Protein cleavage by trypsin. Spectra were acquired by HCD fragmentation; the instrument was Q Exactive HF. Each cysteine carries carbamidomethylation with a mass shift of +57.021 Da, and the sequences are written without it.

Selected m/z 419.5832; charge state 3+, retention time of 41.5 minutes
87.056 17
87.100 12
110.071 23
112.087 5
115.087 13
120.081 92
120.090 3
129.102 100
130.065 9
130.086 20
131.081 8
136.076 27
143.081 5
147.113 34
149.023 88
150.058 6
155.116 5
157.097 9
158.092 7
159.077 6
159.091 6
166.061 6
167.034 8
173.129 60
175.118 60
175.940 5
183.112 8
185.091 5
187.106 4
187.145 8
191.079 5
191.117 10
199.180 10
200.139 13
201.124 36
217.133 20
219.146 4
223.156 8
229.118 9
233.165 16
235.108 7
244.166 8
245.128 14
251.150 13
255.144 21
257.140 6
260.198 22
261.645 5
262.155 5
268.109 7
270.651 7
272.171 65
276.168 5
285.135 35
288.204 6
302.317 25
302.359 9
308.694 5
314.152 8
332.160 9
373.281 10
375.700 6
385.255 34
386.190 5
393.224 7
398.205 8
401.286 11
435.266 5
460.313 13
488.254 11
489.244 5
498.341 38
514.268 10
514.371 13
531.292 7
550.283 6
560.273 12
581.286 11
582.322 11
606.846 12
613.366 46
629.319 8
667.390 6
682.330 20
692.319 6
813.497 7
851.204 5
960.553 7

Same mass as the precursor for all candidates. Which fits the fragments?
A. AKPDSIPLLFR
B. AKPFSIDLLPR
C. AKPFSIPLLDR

(B)
Matched ions (b and y): 4 for A, 8 for B and 6 for C.

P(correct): 0.98
Assigned peaks: [(112.087, "R-17 immonium"), (120.081, "F immonium"), (158.092, "y1-17"), (175.118, "y1"), (183.112, "b2-17"), (200.139, "b2"), (255.144, "y2-17"), (272.171, "y2"), (314.152, "int PFS-18"), (332.160, "int PFS"), (385.255, "y3"), (498.341, "y4"), (514.268, "b5-17"), (531.292, "b5"), (560.273, "int PFSID"), (613.366, "y5"), (960.553, "y8")]